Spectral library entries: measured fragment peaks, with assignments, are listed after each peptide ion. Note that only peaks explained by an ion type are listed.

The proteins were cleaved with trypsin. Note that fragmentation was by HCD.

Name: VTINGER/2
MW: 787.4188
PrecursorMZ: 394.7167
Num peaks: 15
72.080 38 imm V
84.044 8 imm E-H2O
86.096 87 imm L/I
102.055 20 imm E
158.093 16 y1-NH3
173.128 33 a2
175.119 100 y1
183.114 7 b2-H2O
201.122 18 b2
287.136 13 y2-NH3
304.161 37 y2
361.178 8 y3
475.227 40 y4
588.307 58 y5
689.350 39 y6
Confidence: highly likely, 95%

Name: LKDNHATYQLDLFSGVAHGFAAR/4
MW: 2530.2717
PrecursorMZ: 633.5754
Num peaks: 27
110.071 28 imm H
120.080 59 imm F
136.075 91 imm Y
175.118 25 y1
329.676 24 y6^2
443.242 24 y9^2
486.754 73 y10^2
521.286 85 y5
536.264 42 b9^2
536.767 53 b9^2 iso1
560.289 81 y11^2
608.313 26 b5
616.828 45 y12^2
617.331 49 y12^2 iso1
650.321 42 b11^2
658.338 55 y6
674.343 100 y13^2
729.383 67 y7
730.884 57 y14^2
731.386 74 y14^2 iso1
786.406 41 b22^3
885.459 24 y9
901.957 37 b16^2
943.455 34 b8
972.496 72 y10
1071.523 27 b9
1119.553 34 y11
Confidence: almost certain, 99%

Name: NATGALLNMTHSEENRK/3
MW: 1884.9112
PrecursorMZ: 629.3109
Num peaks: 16
129.101 94 y1-H2O
147.111 10 y1
158.092 52 a2
186.086 39 b2
623.292 39 y10^2
679.833 49 y11^2
736.371 57 y12^2
762.372 29 y6
771.886 17 y13^2
800.400 100 y14^2
842.421 21 y15-NH3^2
850.922 96 y15^2
882.410 16 y7-NH3
899.434 16 y7
1000.483 26 y8
1245.548 27 y10
Confidence: almost certain, 99%